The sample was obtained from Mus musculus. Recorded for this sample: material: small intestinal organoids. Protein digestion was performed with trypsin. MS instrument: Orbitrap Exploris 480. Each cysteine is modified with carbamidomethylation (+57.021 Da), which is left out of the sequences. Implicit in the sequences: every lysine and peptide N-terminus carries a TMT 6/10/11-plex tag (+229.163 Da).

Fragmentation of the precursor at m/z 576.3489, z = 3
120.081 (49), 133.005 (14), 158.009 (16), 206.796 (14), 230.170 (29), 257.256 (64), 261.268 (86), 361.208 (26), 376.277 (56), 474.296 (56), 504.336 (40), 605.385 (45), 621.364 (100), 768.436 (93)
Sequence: MLFFLQLTQK
Confidence: 0.99
Close rivals: none found
Modifications: only the fixed ones
Explained intensity: 72%
Backbone bonds with an ion: 7 of 9
Observed mass: 1726.025 Da
Order taken from the database: L5-L7
Ion assignments: 120.081 imm. F; 230.170 intact tag; 361.208 b_1; 376.277 y_1; 474.296 b_2; 504.336 y_2; 605.385 y_3; 621.364 b_3; 768.436 b_4